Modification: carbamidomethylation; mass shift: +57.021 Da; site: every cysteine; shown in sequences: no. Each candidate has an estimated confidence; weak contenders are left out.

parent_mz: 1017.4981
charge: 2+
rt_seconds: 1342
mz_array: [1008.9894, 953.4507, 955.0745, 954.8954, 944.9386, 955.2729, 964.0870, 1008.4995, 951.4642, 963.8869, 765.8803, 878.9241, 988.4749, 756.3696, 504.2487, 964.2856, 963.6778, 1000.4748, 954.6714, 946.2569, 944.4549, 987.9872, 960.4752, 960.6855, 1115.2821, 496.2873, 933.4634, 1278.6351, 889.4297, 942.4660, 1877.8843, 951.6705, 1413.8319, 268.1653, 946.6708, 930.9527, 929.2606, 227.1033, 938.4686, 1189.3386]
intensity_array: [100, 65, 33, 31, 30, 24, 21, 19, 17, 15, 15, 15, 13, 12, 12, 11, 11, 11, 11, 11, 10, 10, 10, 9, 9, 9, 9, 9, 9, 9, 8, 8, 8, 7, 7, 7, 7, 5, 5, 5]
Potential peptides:
1. RPLEMEQQQAYRPEMK (confidence 0.90)
Mods: none
Calculated monoisotopic mass: 2032.9823 Da
Mass error: -0.3 ppm
Bond coverage: 6 of 15
Neutral mass: 2032.982 Da
Fragment annotation: 1008.9894 precursor-NH3++; 1008.4995 precursor-H2O++; 765.8803 b12++; 878.9241 b14++; 756.3696 b6; 504.2487 y4; 944.4549 b15++; 496.2873 b4; 1278.6351 y10; 1877.8843 y15

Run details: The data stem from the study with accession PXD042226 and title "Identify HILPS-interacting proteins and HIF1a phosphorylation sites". This sample is of Homo sapiens origin. For digestion, trypsin was used. Instrument: Q Exactive, HCD.